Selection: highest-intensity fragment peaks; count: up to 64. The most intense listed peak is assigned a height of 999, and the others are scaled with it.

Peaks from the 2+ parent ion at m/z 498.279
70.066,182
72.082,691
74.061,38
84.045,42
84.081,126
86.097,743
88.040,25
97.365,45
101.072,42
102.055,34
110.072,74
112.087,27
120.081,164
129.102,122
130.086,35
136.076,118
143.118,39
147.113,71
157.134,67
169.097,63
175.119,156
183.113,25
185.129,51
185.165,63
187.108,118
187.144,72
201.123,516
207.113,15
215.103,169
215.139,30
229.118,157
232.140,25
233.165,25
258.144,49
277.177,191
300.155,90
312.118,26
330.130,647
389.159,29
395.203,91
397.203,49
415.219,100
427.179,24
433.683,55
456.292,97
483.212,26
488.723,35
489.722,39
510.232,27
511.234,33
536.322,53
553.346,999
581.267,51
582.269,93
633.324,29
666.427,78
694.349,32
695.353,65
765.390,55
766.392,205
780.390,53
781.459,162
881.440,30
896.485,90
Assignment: VDDIPPLAR (confidence 0.99)
Modifications: none; Formula: C44H74N12O14; Theoretical neutral mass: 994.5447 Da; Backbone bonds with an ion: 6 of 8; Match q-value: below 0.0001; Taxon: Paracoccus denitrificans
Peaks accounted for: y1+ 175.119, y4+ 456.292, y5+ 553.346, y5++ 277.177, y6+ 666.427, y7+ 781.459, y8+ 896.485, b2+ 215.103, b3+ 330.130, y5-NH3+ 536.322, b3-H2O+ 312.118, a2+ 187.108, int LA-CO 157.134, int LA 185.129, imm P 70.066, imm V 72.082, imm L/I 86.097, imm D 88.040, imm R-NH3 112.087
Probably mixed in: DIALADYGR/2 at m/z 497.25, with b2+ 229.118, y2+ 232.140, b3+ 300.155, y3+ 395.203, y4+ 510.232, y5+ 581.267, y6+ 694.349, y7+ 765.390

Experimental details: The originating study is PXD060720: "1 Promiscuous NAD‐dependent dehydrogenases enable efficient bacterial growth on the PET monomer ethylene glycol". Sample species: Paracoccus denitrificans SD1. Conditions of this sample: material: cells. Proteins were subjected to digestion with trypsin. How were the spectra acquired? On Orbitrap Exploris 480, using HCD.